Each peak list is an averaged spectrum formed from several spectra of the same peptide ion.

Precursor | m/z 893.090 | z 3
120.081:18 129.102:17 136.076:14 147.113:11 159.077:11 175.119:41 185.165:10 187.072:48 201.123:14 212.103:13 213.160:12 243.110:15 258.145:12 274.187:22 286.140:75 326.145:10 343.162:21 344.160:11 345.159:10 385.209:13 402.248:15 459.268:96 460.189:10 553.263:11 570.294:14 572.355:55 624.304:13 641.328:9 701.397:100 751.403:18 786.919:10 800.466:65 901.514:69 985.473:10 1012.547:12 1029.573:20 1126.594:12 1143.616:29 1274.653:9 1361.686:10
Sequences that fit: {"GEVVNAAC(cam)AIDSESMNQTVELGQVR": "secure, 99%"}
PTMs: carbamidomethylation on C8
Formula: C108H181N33O42S2
Cleavages seen: 18 of 24
Matched peaks: a2 at 159.08, y1 at 175.12, b2 at 187.07, int. TV at 201.12, int. NQ at 243.11, a3 at 258.15, y2 at 274.19, b3 at 286.14, int. NQT-18 at 326.15, int. NQT at 344.16, int. C(cam)AI at 345.16, b4 at 385.21, y3 at 402.25, y4 at 459.27, int. C(cam)AID at 460.19, b6-17 at 553.26, b6 at 570.29, y5 at 572.36, b7-17 at 624.30, b7 at 641.33, y6 at 701.40, y7 at 800.47, y8 at 901.51, b10 at 985.47, y9-17 at 1012.55, y9 at 1029.57, y10-17 at 1126.59, y10 at 1143.62, y11 at 1274.65, y12 at 1361.69

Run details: Species: Escherichia coli. Peptides were fragmented with HCD.